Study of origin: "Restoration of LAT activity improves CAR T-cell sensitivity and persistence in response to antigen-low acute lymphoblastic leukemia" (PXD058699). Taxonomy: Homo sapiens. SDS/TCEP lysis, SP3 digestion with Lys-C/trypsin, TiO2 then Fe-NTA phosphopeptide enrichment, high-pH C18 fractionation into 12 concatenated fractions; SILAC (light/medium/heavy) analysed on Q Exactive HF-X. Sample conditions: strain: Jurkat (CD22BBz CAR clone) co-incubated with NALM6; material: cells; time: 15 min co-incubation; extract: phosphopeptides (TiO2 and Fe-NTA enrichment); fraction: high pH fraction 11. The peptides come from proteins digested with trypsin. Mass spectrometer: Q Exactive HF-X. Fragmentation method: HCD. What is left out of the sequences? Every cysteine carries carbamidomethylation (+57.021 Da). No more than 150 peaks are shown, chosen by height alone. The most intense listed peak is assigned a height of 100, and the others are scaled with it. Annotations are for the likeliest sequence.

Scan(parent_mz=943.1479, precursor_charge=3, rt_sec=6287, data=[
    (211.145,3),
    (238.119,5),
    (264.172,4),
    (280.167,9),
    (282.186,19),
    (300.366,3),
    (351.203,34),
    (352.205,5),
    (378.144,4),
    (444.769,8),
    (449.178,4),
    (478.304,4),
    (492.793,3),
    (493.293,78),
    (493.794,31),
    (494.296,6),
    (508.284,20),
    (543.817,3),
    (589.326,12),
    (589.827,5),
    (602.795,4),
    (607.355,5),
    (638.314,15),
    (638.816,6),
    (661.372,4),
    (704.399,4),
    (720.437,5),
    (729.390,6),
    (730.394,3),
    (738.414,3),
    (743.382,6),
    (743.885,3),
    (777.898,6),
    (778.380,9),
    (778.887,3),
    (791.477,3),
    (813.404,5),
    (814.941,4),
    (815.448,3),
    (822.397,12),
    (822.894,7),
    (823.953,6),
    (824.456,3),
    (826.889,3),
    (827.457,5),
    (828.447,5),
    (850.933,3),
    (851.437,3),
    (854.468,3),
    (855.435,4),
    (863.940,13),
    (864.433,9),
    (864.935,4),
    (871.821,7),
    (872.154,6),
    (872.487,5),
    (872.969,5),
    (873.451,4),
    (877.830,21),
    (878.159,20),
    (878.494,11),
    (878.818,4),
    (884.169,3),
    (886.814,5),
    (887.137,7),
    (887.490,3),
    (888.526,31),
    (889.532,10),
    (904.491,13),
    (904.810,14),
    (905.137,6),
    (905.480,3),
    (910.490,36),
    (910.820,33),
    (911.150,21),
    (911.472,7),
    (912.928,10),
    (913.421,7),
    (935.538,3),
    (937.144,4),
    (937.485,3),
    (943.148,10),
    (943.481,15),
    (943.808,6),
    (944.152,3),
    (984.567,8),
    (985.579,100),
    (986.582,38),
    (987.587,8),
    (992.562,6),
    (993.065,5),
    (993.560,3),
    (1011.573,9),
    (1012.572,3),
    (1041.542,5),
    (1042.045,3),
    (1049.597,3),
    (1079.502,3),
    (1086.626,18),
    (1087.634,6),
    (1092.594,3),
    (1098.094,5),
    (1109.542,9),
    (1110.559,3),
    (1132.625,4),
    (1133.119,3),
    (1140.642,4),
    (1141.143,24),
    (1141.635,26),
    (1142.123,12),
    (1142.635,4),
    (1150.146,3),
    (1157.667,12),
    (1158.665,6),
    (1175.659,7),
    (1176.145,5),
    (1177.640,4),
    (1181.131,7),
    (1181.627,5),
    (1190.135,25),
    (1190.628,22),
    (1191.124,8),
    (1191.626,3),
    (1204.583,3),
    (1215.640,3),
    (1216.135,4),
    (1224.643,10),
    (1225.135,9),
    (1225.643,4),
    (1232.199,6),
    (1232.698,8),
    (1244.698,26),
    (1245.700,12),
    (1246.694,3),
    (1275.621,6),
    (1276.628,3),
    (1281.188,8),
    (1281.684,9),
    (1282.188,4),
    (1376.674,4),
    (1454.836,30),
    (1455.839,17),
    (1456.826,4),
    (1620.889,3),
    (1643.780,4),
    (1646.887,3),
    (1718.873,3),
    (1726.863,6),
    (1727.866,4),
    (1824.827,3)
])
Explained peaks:
y4+ 508.28
y5+ +V 607.36
y6+ +L 720.44
y7+ +A 791.48
y8+ +P 888.53
y8++ 444.77
y9+ +P 985.58
y9++ 493.29
y10+ +T 1086.63
y10++ 543.82
y11+ +A 1157.67
y12+ +S 1244.70
y14+ +PI 1454.84
y16+ +PS[Phospho] 1718.87
y19++ +NSR[Label:13C(6)] 1041.54
y20++ +L 1098.09
y22++ +PS 1190.14
b3+ +APL 282.19
b4+ +S[Phospho] 449.18
b10+ 1109.54
y11-NH3+ 1140.64
y16-H3PO4+ 1620.89
y16-H2O++ 850.93
y18-H3PO4++ 935.54
y19-H3PO4++ 992.56
y22-H3PO4++ 1141.14
y22-H2O++ 1181.13
y24-H3PO4++ 1281.19
b3-H2O+ 264.17
b4-H3PO4+ 351.20
b10-H3PO4+ 1011.57
b12-H3PO4+ 1275.62
b12-H3PO4++ 638.31
b14-H3PO4++ 743.38
b15-H2O++ 826.89
b17-H2O+ 1824.83
b17-H2O++ 912.93
b24-H3PO4++ 1224.64
precursor-H3PO4+++ 910.49
precursor-H2O+++ 937.14
precursor+++ 943.15
internal PL 211.15
internal PLS[Phospho] 378.14
internal PPALV 478.30
internal PSLNSR[Label:13C(6)] 661.37
b4-H3PO4+ iso1 352.21
y9++ iso1 493.79
y9++ iso2 494.30
b12-H3PO4++ iso1 638.82
b14-H3PO4++ iso1 743.89
y16-H2O++ iso1 851.44
y8+ iso1 889.53
precursor-H3PO4+++ iso1 910.82
precursor-H3PO4+++ iso2 911.15
precursor-H2O+++ iso1 937.49
precursor+++ iso1 943.48
precursor+++ iso2 943.81
y9+ iso1 986.58
y9+ iso2 987.59
y19-H3PO4++ iso1 993.07
y19-H3PO4++ iso2 993.56
b10-H3PO4+ iso1 1012.57
y19++ iso1 1042.05
y10+ iso1 1087.63
y11+ iso1 1158.67
y22-H2O++ iso1 1181.63
y22++ iso1 1190.63
y22++ iso2 1191.12
y22++ iso3 1191.63
b24-H3PO4++ iso1 1225.14
b24-H3PO4++ iso2 1225.64
y12+ iso1 1245.70
y12+ iso2 1246.69
b12-H3PO4+ iso1 1276.63
y24-H3PO4++ iso1 1281.68
y24-H3PO4++ iso2 1282.19
y14+ iso1 1455.84
Ranking:
- APLS[Phospho]PSLNSR[Label:13C(6)]PS[Phospho]PISATPPALVPETR[Label:13C(6)] - 0.98
Formula: C105[13C]12H197N33O43P2 | Share of listed intensity explained: 68% | Bond coverage: 15 of 25 | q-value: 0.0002 | Protein: F-box only protein 42 (FBXO42, Q6P3S6) | Position in protein: 362-387 | Taxon: Homo sapiens | Observed mass: 2826.422 Da